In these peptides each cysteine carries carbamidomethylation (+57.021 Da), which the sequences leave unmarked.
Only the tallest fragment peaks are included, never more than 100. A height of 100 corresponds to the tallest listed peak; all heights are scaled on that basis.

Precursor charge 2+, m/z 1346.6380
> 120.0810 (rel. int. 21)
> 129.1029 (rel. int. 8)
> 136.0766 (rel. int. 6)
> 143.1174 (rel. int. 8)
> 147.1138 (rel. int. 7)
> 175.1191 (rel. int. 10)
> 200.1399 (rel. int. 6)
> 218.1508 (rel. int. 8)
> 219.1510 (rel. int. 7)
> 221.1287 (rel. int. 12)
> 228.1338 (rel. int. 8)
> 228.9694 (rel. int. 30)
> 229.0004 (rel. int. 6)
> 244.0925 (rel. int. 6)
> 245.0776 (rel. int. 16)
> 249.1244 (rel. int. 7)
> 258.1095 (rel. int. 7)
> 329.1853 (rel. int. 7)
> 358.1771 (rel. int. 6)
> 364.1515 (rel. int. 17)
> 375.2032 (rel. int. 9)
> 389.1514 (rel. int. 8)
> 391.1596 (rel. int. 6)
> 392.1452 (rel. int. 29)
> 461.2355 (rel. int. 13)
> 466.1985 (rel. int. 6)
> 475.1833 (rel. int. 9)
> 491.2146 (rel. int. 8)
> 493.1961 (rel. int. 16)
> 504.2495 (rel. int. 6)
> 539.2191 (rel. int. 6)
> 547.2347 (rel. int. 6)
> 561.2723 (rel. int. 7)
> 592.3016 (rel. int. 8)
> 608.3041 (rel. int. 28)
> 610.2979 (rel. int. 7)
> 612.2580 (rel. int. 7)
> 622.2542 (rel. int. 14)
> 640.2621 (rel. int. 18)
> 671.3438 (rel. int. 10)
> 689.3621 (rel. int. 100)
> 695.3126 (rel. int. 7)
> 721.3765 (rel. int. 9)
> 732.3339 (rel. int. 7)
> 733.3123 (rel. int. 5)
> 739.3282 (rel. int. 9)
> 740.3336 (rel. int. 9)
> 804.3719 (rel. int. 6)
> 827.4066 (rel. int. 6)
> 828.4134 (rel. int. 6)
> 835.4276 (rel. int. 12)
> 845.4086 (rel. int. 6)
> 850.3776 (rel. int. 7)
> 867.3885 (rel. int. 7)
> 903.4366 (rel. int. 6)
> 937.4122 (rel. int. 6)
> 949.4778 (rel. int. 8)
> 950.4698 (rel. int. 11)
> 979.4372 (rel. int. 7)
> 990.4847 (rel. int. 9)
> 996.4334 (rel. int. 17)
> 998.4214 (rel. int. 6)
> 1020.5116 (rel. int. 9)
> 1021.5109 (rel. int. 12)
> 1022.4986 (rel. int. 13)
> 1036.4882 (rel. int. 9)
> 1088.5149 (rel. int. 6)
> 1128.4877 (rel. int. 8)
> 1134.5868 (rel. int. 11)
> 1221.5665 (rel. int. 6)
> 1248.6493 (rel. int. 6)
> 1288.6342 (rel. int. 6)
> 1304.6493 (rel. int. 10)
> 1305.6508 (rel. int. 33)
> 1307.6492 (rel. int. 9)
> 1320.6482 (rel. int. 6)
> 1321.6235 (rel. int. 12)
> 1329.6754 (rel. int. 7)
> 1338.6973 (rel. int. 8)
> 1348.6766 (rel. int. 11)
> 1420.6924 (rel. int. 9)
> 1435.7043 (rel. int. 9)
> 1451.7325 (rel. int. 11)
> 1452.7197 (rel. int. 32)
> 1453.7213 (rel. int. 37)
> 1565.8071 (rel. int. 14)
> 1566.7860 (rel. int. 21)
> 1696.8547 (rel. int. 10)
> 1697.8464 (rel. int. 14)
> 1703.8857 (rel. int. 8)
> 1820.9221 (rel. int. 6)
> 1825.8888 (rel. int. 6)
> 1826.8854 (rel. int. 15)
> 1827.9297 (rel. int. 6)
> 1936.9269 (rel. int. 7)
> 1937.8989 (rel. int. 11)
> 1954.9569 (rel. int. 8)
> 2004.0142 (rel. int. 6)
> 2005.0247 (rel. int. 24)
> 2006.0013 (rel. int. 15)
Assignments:
147.1138 → y1
218.1508 → y2
461.2355 → y4
608.3041 → y5
835.4276 → y7
950.4698 → y8
1021.5109 → y9
1134.5868 → y10
1305.6508 → y12
1452.7197 → y13
1565.8071 → y14
1696.8547 → y15
1825.8888 → y16
249.1244 → b2
364.1515 → b3
493.1961 → b4
640.2621 → b5
739.3282 → b6
867.3885 → b7
996.4334 → b8
129.1029 → y1-H2O
200.1399 → y2-H2O
329.1853 → y3-H2O
1288.6342 → y12-NH3
1435.7043 → y13-NH3
1936.9269 → y17-NH3
475.1833 → b4-H2O
622.2542 → b5-H2O
850.3776 → b7-NH3
221.1287 → a2
375.2032 → int FVQ
389.1514 → int QEM
391.1596 → int FNE
392.1452 → int FDE
491.2146 → int DEFV
504.2495 → int EFVQ
539.2191 → int FDEF
120.0810 → imm(F)
1453.7213 → y13 isotope
1697.8464 → y15 isotope
Best hit: TFDEFVQEMIFGNLAN(deam)NIFNEAK
Assignment confidence: 80%
Could also be: TFDEFVQEMIFGNLANN(deam)IFNEAK - 5%; TFDEFVQEMIFGN(deam)LANNIFNEAK - 5%
The doubt is over which residue is modified.

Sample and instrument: Sample details: organism: Metallosphaera javensis and Candidatus Micrarchaeota ARM-1; material: whole cells; treatment: co-culture with symbiont ARM-1. The sample was digested using trypsin. The mass spectrometer used was Orbitrap Exploris 480, with HCD as the fragmentation method.